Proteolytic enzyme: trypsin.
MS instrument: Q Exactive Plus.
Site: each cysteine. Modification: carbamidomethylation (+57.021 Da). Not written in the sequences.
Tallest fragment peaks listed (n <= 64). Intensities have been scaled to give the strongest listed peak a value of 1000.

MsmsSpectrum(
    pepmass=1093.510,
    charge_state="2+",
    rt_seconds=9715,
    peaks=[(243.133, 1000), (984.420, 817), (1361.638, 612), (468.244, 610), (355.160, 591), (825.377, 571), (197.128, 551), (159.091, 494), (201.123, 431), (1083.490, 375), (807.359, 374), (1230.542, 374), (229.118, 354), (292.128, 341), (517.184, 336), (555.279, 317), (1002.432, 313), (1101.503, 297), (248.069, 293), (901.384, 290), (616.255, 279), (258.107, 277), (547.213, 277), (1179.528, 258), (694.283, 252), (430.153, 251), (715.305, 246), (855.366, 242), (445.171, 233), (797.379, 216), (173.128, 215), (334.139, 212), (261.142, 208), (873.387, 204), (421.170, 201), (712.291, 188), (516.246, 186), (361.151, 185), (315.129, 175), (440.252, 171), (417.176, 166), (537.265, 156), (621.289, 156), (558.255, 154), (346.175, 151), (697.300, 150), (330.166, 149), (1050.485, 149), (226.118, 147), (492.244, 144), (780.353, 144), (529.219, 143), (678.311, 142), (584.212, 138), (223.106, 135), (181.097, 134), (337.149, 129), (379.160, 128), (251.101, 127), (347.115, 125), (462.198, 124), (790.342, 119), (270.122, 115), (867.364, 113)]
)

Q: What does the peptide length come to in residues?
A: Residues: 19.

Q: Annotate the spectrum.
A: 243.133 y_2-H2O+ | 1361.638 y_12+ | 468.244 internal PGAEI | 355.160 internal PGAE | 825.377 b_7+ | 159.091 immonium W | 201.123 b_2+ | 555.279 internal PGAEIS | 258.107 internal GAE | 1179.528 b_11+ | 797.379 a_7+ | 173.128 a_2+ | 334.139 internal EGF | 261.142 y_2+ | 421.170 internal YQE | 516.246 internal WTVE | 361.151 internal ISC | 315.129 internal QEG | 621.289 b_5+ | 346.175 b_3-H2O+ | 330.166 internal EIS | 1050.485 b_10+ | 226.118 internal PGA | 492.244 b_4+ | 678.311 b_6+ | 379.160 internal SYQ | 462.198 internal QEGF

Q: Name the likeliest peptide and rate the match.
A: LSYQEGFPGAEISCWTVEI
Est. probability: 0.99